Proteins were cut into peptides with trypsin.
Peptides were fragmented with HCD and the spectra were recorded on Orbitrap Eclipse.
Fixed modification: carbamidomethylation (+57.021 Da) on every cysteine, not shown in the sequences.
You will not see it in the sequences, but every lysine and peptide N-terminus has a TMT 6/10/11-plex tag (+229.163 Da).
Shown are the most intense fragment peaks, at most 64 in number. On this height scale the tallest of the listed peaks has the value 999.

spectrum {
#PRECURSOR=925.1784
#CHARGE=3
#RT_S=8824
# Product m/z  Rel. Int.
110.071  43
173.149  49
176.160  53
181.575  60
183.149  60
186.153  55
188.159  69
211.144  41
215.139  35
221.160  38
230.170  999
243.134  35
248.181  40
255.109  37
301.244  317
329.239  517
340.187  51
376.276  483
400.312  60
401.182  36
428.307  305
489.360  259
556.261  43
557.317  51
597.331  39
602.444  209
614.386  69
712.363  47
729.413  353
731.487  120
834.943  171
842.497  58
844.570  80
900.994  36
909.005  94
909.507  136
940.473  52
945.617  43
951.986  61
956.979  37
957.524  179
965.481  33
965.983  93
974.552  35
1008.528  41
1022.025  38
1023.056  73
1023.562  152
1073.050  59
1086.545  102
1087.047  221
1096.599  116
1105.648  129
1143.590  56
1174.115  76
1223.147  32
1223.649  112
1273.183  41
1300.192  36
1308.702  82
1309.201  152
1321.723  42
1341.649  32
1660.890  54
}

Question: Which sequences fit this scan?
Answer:
#1 VVWDLDRPLETDCTLELLK 99%

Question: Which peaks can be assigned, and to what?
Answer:
internal-PL-CO	183.15
internal-PL	211.14
internal-TL	215.14
cleaved tag	230.17
internal-LE	243.13
a1	301.24
b1	329.24
internal-PLE	340.19
y1	376.28
a2	400.31
internal-VWD	401.18
b2	428.31
y2	489.36
internal-PLETD	556.26
b7²⁺	557.32
b8-NH3²⁺	597.33
y3	602.44
b3	614.39
b4	729.41
y4	731.49
b12²⁺	834.94
b5	842.50
y5	844.57
y13²⁺	909.01
y13²⁺ iso1	909.51
y6	945.62
b6	957.52
b14²⁺	965.48
b15²⁺	1022.03
y15²⁺	1023.06
y15²⁺ iso1	1023.56
b16²⁺	1086.55
b16²⁺ iso1	1087.05
b7-NH3	1096.60
y7	1105.65
y18²⁺	1223.15
y9	1321.72
y12	1660.89

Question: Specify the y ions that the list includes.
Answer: y1, y2, y3, y4, y5, y6, y7, y9, y12, y13, y15 and y18.